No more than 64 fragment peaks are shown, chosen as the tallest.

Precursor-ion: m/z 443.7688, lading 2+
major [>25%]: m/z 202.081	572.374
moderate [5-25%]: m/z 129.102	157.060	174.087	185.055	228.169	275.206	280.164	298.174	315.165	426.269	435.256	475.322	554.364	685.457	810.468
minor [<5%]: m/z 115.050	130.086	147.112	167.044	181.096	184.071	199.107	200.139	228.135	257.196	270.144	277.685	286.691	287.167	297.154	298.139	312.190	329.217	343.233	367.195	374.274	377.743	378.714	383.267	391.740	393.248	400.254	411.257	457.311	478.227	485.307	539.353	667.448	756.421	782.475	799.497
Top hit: SNLPTVKK [firm]
Modified residues: none
Calculated mass: 885.5284 Da
Mass error: -6.0 ppm
Share of listed intensity explained: 90%
Backbone bonds with an ion: 7 of 7
Neutral mass: 885.523 Da
Annotated peaks: b2 202.081, y5 572.374, y6 685.457, y2 275.206, int(PTVK) 426.269, y1-H2O 129.102, b2-NH3 185.055, y5-H2O 554.364, b3 315.165, int(PTV-H2O) 280.164, y4 475.322, precursor-NH3 2+ 435.256, int(VK) 228.169, int(PTV) 298.174, a2 174.087, y3 374.274, y1 147.112, int(PT-H2O) 181.096, y5 2+ 286.691, int(NL-CO) 200.139, int(PT) 199.107, y1-NH3 130.086, y2-H2O 257.196, y6 2+ 343.233, y6-H2O 667.448, a3 287.167, y4-H2O 457.311, y7-NH3 2+ 391.740, y7-NH3 782.475, b2-H2O 184.071, int(LPTV) 411.257, y7 799.497, y7 2+ 400.254, y5-H2O 2+ 277.685, b3-H2O 297.154, b3-NH3 298.139, int(TVK) 329.217, int(NL) 228.135, int(LPT) 312.190

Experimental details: Organism(s): Homo sapiens. Fragment ions were generated by HCD.